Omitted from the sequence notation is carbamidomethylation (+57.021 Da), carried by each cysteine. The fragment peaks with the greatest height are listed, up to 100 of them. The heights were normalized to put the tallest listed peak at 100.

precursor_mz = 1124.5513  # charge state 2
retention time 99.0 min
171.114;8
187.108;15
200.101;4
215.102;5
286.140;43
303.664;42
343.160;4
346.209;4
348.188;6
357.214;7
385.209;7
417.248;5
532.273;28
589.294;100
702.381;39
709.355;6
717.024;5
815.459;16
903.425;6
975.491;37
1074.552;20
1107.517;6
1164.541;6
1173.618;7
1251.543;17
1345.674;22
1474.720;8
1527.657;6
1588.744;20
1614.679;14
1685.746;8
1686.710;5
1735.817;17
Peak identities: 348.188 is y4+, 532.273 is y6+, 589.294 is y7+, 702.381 is y8+, 815.459 is y9+, 975.491 is y10+, 1074.552 is y11+, 1173.618 is y12+, 1345.674 is y14+, 1474.720 is y15+, 1588.744 is y16+, 1735.817 is y17+, 171.114 is b2+, 286.140 is b3+, 385.209 is b4+, 903.425 is b8+, 187.108 is y2-NH3+, 357.214 is a4+, 215.102 is int(DV), 343.160 is int(DVQ)
Peptide: GIDVQFNEGDVVCIIGPSGSGK
P(correct): 0.99
Modifications: only the fixed ones
Monoisotopic mass: 2247.0841 Da
Precursor mass error: +1.7 ppm
Cleavages seen: 15 of 21
Source protein: Amino acid ABC transporter ATP-binding protein (IGS65_004090, A0AAX1K593)
Residues: 23-44
Further peaks fit a co-eluting peptide: FGDGSVASFESGPWDYEAAQK (2+, m/z 1124.50): 346.209 is y3+, 417.248 is y4+, 709.355 is y6+, 1107.517 is y9+, 1685.746 is y15+

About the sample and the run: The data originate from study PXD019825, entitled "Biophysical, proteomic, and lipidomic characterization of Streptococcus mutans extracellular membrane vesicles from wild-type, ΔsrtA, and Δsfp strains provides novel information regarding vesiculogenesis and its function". Sample source (organism): Streptococcus mutans serotype C. Experimental condition: material: cytoplasmic membrane; medium: Terleckyj defined medium; genotype: wild type. The protease used was trypsin. Instrument of acquisition: Q Exactive HF.